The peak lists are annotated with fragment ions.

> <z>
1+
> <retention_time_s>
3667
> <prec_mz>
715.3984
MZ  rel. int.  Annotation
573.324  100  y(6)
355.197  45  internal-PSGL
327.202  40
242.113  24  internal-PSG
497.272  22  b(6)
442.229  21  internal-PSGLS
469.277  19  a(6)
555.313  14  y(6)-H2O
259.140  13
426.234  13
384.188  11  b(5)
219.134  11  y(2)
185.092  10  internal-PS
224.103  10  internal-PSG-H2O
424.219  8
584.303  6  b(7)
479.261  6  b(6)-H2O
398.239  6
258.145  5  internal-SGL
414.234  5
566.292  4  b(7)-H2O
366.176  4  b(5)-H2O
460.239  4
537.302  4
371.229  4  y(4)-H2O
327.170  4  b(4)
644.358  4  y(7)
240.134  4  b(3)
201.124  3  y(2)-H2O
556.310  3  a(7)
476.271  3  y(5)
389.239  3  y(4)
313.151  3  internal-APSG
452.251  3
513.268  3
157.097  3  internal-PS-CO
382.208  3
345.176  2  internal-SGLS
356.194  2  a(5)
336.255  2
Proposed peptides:
1) AAPSGLSL: 0.99
Chemical formula: C31H54N8O11; Calculated monoisotopic mass: 714.3912 Da; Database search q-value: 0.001; Protein match: Phosphatidylinositol 3,4,5-trisphosphate-dependent Rac exchanger 2 protein (PREX2, Q70Z35); Protein's organism: Homo sapiens; Observed mass: 714.391 Da; Residues whose order the peaks leave open: none

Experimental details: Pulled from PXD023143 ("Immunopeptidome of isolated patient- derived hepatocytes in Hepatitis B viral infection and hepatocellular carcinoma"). The sample material stems from Homo sapiens. A protease was not used on the sample before the peptides were measured. Acquired on Orbitrap Fusion Lumos with HCD.